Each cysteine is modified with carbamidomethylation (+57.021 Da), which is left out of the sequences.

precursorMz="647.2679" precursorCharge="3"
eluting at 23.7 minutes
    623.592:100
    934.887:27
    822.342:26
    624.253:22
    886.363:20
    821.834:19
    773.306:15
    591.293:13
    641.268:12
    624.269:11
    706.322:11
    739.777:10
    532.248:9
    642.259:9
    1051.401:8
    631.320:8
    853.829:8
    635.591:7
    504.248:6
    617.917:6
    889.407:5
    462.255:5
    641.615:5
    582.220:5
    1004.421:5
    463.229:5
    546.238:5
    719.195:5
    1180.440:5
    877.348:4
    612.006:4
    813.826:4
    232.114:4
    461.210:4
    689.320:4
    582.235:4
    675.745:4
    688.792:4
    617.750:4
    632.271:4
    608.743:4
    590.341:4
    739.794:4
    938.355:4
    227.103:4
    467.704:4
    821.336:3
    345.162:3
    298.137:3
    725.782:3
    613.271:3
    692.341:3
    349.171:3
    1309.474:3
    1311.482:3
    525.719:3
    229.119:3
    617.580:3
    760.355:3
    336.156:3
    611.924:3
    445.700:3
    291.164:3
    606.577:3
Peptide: APEPHVEEDDDDELDSK (0.99)
Mods: none; Chemical formula: C79H118N20O37; Calculated monoisotopic mass: 1938.7967 Da; Mass error: -7.6 ppm; Matched intensity: 69%; Cleavages seen: 15 of 16; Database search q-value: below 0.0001; Source protein: Rho GDP-dissociation inhibitor 2 (ARHGDIB, P52566); Observed mass: 1938.782 Da; Order taken from the database: S16-K17
Matched peaks: {"int(PE)": 227.103, "b_3": 298.137, "y_3": 349.171, "int(PEPH)": 461.210, "y_4": 462.255, "int(EPHV)": 463.229, "b_5": 532.248, "y_10-17^2": 582.220, "y_5": 591.293, "b_11-18^2": 608.743, "b_11^2": 617.750, "y_16^3": 623.592, "b_6": 631.320, "p-18^3": 641.268, "int(PEPHVE)": 689.320, "y_6": 706.322, "b_13^2": 739.777, "b_7": 760.355, "y_13^2": 773.306, "y_7": 821.336, "y_14^2": 821.834, "y_14^2 isotope": 822.342, "b_15^2": 853.829, "y_15-18^2": 877.348, "y_15^2": 886.363, "b_8": 889.407, "y_16^2": 934.887, "b_9": 1004.421, "y_9": 1051.401, "y_10": 1180.440, "y_11": 1309.474}

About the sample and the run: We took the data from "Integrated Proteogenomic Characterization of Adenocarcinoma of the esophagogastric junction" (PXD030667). Sample from Homo sapiens. Peptides were produced with trypsin as the protease. For these measurements the instrument was autoflex.